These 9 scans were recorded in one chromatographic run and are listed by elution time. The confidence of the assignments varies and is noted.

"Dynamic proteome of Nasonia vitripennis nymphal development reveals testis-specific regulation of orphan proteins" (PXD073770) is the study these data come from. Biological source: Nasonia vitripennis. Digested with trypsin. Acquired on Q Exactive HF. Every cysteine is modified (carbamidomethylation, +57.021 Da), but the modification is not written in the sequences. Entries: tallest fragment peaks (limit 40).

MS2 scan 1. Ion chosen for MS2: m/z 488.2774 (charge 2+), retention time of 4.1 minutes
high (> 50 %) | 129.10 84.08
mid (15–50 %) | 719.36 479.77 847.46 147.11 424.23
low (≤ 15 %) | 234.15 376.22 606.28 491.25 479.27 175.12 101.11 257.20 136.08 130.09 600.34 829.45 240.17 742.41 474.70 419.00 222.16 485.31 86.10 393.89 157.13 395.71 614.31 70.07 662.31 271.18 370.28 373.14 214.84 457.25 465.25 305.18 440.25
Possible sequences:
* KKLDDAASK | 0.99
Chemical formula: C41H74N12O15
Bond coverage: 8 of 8
Neutral mass: 974.540 Da
Peaks accounted for: 84.08 is immonium K-NH3, 86.10 is immonium L/I, 101.11 is a_1, 129.10 is y_1-H2O, 130.09 is y_1-NH3, 147.11 is y_1, 234.15 is y_2, 240.17 is b_2-NH3, 257.20 is b_2, 305.18 is y_3, 370.28 is b_3, 373.14 is int(DDAA), 376.22 is y_4, 424.23 is y_8++, 479.27 is p-H2O++, 479.77 is p-NH3++, 485.31 is b_4, 491.25 is y_5, 600.34 is b_5, 606.28 is y_6, 719.36 is y_7, 742.41 is b_7, 829.45 is b_8, 847.46 is y_8

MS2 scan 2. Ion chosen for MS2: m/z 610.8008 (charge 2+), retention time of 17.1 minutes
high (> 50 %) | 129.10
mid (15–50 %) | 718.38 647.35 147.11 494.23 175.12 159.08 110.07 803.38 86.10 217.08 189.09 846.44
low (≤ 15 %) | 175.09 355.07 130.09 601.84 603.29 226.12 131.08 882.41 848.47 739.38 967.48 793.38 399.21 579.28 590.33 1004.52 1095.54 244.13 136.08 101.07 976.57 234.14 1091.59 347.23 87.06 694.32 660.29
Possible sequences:
* SEGTQAGGSLASR | 0.90
Chemical formula: C47H81N17O21
Bond coverage: 6 of 12
Neutral mass: 1219.587 Da
Peaks accounted for: 86.10 is immonium L/I, 101.07 is immonium Q, 175.12 is y_1, 189.09 is a_2, 217.08 is b_2, 590.33 is y_6, 647.35 is y_7, 718.38 is y_8, 846.44 is y_9, 1004.52 is y_11

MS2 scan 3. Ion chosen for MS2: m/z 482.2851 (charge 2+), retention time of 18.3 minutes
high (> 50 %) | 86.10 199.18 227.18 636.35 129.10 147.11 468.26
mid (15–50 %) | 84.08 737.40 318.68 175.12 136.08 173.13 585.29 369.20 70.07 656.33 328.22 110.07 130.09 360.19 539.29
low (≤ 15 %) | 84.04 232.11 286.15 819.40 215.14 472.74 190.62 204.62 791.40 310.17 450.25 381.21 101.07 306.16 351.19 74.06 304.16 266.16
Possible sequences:
* LLTPAPSHK | 0.99
Chemical formula: C44H74N12O12
Bond coverage: 5 of 8
Taxon: Nasonia vitripennis
Neutral mass: 962.556 Da
Peaks accounted for: 70.07 is immonium P, 74.06 is immonium T, 84.08 is immonium K-NH3, 86.10 is immonium L/I, 110.07 is immonium H, 129.10 is y_1-H2O, 130.09 is y_1-NH3, 147.11 is y_1, 199.18 is a_2, 215.14 is int(LT), 227.18 is b_2, 266.16 is y_2-H2O, 318.68 is y_6++, 328.22 is b_3, 360.19 is y_7-H2O++, 369.20 is y_7++, 450.25 is y_4-H2O, 468.26 is y_4, 539.29 is y_5, 636.35 is y_6, 737.40 is y_7

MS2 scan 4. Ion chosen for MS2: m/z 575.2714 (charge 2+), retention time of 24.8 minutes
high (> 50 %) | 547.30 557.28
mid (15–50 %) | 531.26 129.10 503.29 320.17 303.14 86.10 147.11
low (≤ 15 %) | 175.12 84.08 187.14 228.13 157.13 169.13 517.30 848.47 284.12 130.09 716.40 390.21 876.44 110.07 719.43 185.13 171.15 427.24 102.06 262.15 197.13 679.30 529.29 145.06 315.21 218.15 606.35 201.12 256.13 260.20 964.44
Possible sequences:
* SGECNVLQSR | 0.99
Chemical formula: C44H76N16O18S
Bond coverage: 7 of 9
Neutral mass: 1148.528 Da
Peaks accounted for: 86.10 is immonium L/I, 102.06 is immonium E, 145.06 is b_2, 175.12 is y_1, 262.15 is y_2, 390.21 is y_3, 503.29 is y_4, 716.40 is y_6, 876.44 is y_7

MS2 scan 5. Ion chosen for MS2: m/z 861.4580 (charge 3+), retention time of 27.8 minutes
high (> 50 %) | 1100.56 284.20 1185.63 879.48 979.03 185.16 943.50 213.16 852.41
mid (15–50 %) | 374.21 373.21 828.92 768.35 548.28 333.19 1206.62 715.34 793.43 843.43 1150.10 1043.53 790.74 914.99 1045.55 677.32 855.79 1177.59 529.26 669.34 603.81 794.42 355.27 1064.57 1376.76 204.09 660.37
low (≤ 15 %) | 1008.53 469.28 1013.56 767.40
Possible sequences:
* VIAVNEAGPGRPSKPTEPITAGHQR | 0.90
Chemical formula: C111H184N36O35
Bond coverage: 12 of 24
Neutral mass: 2581.352 Da
Peaks accounted for: 185.16 is a_2, 213.16 is b_2, 284.20 is b_3, 469.28 is int(RPSK), 603.81 is y_11++, 669.34 is y_6, 790.74 is y_23+++, 855.79 is p-NH3+++, 879.48 is y_8, 914.99 is y_17++, 943.50 is y_18++, 979.03 is y_19++, 1008.53 is y_9, 1043.53 is y_20++, 1064.57 is b_11, 1100.56 is y_21++, 1150.10 is y_22++, 1185.63 is y_23++, 1206.62 is y_11, 1376.76 is b_14

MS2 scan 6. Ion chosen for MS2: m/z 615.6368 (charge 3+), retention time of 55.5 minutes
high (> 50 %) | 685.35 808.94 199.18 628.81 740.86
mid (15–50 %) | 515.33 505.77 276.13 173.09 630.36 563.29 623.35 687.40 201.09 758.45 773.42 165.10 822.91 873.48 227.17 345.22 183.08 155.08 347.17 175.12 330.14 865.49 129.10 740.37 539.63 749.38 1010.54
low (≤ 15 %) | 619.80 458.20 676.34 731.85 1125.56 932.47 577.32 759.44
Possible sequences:
* EAFQLMDHDKDGILGR | 0.99
Chemical formula: C79H125N23O26S
Bond coverage: 12 of 15
Taxon: Nasonia vitripennis
Neutral mass: 1843.889 Da
Peaks accounted for: 173.09 is a_2, 175.12 is y_1, 183.08 is b_2-H2O, 199.18 is int(IL-CO), 201.09 is b_2, 227.17 is int(IL), 276.13 is int(FQ), 330.14 is b_3-H2O, 345.22 is y_3, 347.17 is int(AFQ), 458.20 is b_4-H2O, 505.77 is y_9++, 515.33 is y_5, 563.29 is y_10++, 619.80 is y_11-H2O++, 628.81 is y_11++, 630.36 is y_6, 676.34 is y_12-H2O++, 685.35 is y_12++, 740.37 is y_13-H2O++, 740.86 is y_13-NH3++, 749.38 is y_13++, 758.45 is y_7, 822.91 is y_14++, 873.48 is y_8, 1010.54 is y_9, 1125.56 is y_10

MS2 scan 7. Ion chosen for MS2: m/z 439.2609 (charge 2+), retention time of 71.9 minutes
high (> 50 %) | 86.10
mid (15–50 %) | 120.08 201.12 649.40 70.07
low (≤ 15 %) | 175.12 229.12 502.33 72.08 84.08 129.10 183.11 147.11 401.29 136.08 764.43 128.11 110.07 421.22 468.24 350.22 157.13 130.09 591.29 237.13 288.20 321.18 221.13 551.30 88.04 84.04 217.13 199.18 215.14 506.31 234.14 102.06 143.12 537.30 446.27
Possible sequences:
* LDFTLIR | 0.99
Chemical formula: C41H68N10O11
Bond coverage: 6 of 6
Taxon: Nasonia vitripennis
Neutral mass: 876.507 Da
Peaks accounted for: 86.10 is immonium L/I, 88.04 is immonium D, 120.08 is immonium F, 175.12 is y_1, 201.12 is a_2, 215.14 is int(TL), 229.12 is b_2, 288.20 is y_2, 401.29 is y_3, 502.33 is y_4, 649.40 is y_5, 764.43 is y_6

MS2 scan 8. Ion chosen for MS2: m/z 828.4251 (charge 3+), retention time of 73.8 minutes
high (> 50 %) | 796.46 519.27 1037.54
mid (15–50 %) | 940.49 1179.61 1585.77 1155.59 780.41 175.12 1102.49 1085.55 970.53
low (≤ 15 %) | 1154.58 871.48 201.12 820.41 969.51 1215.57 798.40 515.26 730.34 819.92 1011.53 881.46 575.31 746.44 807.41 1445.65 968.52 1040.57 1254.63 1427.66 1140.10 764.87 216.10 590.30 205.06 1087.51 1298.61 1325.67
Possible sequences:
* GM[Oxidation]GVALAHFFKEPATINYPFEK | 0.60
Neutral mass: 2482.253 Da
Peaks accounted for: 205.06 is b_2, 515.26 is b_10-H2O++, 590.30 is y_10++, 1011.53 is y_8, 1140.10 is y_20++, 1179.61 is y_10

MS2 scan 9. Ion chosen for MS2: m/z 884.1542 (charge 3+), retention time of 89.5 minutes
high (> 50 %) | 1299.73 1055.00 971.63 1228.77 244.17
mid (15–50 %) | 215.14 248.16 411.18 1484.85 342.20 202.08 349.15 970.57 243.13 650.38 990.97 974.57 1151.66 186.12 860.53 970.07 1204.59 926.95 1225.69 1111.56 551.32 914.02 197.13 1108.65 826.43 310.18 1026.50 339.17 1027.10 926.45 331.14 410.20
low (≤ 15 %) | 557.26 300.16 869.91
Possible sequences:
* NSFSYILDLIGKPIDNPIVQLYK | 0.90
Chemical formula: C125H196N28O35
Bond coverage: 9 of 22
Neutral mass: 2649.441 Da
Peaks accounted for: 202.08 is b_2, 310.18 is y_2, 331.14 is b_3-H2O, 342.20 is int(ILD), 349.15 is b_3, 551.32 is y_4, 860.53 is y_7, 970.07 is y_17++, 970.57 is y_17++ iso1, 974.57 is y_8, 1151.66 is y_20++, 1299.73 is y_11, 1484.85 is y_13